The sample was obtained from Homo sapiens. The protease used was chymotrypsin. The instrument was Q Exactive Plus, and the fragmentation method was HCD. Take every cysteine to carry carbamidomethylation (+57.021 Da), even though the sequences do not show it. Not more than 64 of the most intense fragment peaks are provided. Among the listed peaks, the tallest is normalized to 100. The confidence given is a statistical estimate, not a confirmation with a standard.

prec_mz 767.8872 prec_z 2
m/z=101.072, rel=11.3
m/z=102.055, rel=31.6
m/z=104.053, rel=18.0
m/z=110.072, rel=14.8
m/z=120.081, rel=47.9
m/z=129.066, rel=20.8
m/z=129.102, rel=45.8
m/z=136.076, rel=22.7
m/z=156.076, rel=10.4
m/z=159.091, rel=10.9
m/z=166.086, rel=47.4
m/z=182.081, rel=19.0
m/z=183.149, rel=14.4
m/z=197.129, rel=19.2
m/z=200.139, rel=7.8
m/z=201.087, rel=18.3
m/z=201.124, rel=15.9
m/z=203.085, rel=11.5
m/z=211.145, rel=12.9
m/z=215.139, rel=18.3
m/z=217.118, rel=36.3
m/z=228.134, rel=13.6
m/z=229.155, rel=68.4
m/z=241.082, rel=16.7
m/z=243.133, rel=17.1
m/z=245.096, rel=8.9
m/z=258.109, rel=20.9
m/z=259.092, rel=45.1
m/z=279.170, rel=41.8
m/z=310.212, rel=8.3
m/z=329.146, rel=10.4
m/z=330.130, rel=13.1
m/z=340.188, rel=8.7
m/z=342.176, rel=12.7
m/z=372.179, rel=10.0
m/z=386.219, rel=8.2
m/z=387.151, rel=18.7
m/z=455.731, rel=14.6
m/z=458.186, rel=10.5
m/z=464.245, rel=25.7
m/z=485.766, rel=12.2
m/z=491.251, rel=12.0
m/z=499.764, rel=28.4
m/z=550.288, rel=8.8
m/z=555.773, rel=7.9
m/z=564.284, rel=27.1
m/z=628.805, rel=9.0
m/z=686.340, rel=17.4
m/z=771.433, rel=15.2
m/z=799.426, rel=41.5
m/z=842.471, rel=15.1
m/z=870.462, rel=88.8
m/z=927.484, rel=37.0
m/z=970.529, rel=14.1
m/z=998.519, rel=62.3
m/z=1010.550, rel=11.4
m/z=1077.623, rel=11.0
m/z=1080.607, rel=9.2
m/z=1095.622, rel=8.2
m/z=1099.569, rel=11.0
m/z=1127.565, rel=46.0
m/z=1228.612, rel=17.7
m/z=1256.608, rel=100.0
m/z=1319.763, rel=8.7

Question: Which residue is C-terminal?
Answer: F, phenylalanine.

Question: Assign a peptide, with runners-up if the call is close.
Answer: MAVRNNLAGAEELF
Est. probability: 99%
Also possible: n/a

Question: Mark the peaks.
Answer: 166.086 y_1, 279.170 y_2, 203.085 b_2, 686.340 b_6, 799.426 b_7, 870.462 b_8, 927.484 b_9, 464.245 b_9++, 998.519 b_10, 499.764 b_10++, 1127.565 b_11, 564.284 b_11++, 1256.608 b_12, 628.805 b_12++, 455.731 b_9-NH3++, 491.251 b_10-NH3++, 555.773 b_11-NH3++, 771.433 a_7, 842.471 a_8, 970.529 a_10, 1099.569 a_11, 1228.612 a_12, 101.072 AG-CO internal, 129.066 AG internal, 200.139 NL-CO internal, 201.087 AE internal, 215.139 EL-CO internal, 228.134 NL internal, 241.082 EE-H2O internal, 243.133 EL internal, 258.109 GAE internal, 259.092 EE internal, 329.146 AGAE internal, 330.130 AEE internal, 342.176 NNL internal, 372.179 EEL internal, 387.151 GAEE internal, 102.055 Imm-E, 104.053 Imm-M, 120.081 Imm-F

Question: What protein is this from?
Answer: Clathrin heavy chain 1 (CLTC, Q00610), residues 351 to 364.

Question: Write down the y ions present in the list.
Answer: y1 and y2.

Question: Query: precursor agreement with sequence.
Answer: Calculated m/z: 767.8878; error: -0.7 ppm.

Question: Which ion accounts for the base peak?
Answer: The ion b_12 gives the peak at m/z 1256.608; it corresponds to the first 12 residues (MAVRNNLAGAEE), charge 1+.